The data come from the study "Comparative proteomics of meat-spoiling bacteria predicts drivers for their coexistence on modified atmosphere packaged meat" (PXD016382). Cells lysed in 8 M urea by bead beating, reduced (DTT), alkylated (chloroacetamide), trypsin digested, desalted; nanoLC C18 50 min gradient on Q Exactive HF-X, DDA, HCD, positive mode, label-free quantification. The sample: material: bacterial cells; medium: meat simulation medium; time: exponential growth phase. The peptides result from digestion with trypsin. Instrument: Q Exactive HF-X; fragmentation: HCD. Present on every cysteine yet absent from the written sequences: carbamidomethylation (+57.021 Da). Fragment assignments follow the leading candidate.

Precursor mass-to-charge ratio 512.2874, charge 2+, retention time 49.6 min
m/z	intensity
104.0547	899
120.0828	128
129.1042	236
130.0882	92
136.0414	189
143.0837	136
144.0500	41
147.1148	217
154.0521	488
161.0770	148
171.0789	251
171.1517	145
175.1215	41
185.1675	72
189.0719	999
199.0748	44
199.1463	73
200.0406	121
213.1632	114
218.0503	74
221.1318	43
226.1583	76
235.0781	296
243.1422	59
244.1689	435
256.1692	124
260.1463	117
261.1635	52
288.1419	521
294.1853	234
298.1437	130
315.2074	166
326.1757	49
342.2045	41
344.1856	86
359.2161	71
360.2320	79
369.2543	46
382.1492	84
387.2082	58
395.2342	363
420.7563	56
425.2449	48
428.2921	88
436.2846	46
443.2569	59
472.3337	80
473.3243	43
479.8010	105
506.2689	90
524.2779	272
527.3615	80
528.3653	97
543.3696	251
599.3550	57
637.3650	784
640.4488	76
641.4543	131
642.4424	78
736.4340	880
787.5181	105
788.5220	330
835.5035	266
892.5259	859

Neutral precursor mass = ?
1022.560 Da, the result of (m/z minus 1.00728) times 2.

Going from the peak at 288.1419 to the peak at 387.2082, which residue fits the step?
Delta = 99.0663; match: valine (V) (residue mass 99.0684).

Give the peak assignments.
147.1148	y1
294.1853	y2
395.2342	y3
524.2779	y4
637.3650	y5
736.4340	y6
835.5035	y7
892.5259	y8
189.0719	b2
288.1419	b3
387.2082	b4
129.1042	y1-18
130.0882	y1-17
506.2689	y4-18
161.0770	a2
260.1463	a3
359.2161	a4
171.1517	internal VV-28
185.1675	internal VL-28
199.1463	internal VV
213.1632	internal VL
256.1692	internal GVV
326.1757	internal LET-18
342.2045	internal VLE
344.1856	internal LET
369.2543	internal GVVL
443.2569	internal VLET
104.0547	immonium M
120.0828	immonium F

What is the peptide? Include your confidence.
{"MGVVLETFK": 0.99}
Probably co-isolated: SM(ox)FLVLAPK, charge 2, m/z 511.30; its peaks: b2 235.0781, y2 244.1689, y3 315.2074, b3 382.1492, y4 428.2921, y5 527.3615, y6 640.4488, y7 787.5181